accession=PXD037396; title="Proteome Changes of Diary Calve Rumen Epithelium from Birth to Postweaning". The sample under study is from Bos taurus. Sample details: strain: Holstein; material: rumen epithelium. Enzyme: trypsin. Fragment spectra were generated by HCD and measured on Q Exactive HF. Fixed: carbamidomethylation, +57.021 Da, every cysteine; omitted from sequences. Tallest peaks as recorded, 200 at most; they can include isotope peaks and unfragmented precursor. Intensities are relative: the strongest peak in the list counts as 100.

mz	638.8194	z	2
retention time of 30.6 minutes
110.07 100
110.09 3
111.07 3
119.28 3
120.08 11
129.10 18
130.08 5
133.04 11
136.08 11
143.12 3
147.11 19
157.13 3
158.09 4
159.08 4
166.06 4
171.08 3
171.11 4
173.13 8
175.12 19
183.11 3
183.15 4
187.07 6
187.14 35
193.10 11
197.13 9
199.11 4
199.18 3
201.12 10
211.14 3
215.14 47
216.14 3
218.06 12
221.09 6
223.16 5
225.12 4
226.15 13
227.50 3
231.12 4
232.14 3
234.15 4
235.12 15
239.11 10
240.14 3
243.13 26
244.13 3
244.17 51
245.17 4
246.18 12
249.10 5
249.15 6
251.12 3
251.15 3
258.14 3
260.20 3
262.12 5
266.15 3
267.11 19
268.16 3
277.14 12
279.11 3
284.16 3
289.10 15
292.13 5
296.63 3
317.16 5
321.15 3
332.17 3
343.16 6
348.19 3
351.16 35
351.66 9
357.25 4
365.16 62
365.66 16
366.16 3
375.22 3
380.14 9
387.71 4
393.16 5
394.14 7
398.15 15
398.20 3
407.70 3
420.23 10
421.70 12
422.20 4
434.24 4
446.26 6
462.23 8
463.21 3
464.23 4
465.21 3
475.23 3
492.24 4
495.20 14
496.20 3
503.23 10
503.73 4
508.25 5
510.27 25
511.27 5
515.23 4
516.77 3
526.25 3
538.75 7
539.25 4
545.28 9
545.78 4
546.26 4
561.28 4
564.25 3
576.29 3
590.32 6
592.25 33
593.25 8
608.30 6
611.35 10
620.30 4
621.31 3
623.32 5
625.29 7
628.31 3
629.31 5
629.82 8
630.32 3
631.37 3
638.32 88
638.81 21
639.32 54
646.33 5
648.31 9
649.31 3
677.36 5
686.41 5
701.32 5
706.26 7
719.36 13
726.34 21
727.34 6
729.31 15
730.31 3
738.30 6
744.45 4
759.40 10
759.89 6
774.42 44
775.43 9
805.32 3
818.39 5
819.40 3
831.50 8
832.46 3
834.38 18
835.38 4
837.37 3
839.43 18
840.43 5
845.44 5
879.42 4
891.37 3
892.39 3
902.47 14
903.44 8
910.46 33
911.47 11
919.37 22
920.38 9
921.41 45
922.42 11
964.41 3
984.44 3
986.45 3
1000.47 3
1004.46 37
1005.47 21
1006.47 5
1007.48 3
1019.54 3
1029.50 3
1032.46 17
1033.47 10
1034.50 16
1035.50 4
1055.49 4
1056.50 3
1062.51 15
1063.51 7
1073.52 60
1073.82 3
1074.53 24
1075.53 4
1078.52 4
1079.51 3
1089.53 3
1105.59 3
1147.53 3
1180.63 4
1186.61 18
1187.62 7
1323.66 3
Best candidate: TLCGAPSGICLK - almost certain, 99%
Elemental formula: C53H93N15O17S2
Calculated mass: 1275.6315 Da
Precursor error: -5.7 ppm
Intensity explained: 14%
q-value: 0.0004
From protein: Integrin alpha-6 (ITGA6, E1BFQ6)
Neutral mass: 1275.624 Da
Stretches of unproven order: T1-L2, S7-I9
Peak assignments:
mz,ion
129.10,y1-H2O
130.08,y1-NH3
133.04,C(cam) immonium
147.11,y1
187.14,a2
197.13,b2-H2O
215.14,b2
216.14,b2 iso1
260.20,y2
387.71,y7 2+
420.23,y3
475.23,a5
503.23,b5
629.82,precursor-H2O 2+
630.32,precursor-H2O 2+ iso1
677.36,y6
774.42,y7
845.44,y8
902.47,y9
1062.51,y10
1063.51,y10 iso1
Probably mixed in: HEMPPHIYAITDTAYR (3+), giving y1 175.12, b2 267.11, b3 398.15, b4 495.20, y4 510.27, b5 592.25, y6 726.34, b6 729.31, y7 839.43, y8 910.46, y9 1073.52, y10 1186.61, y11 1323.66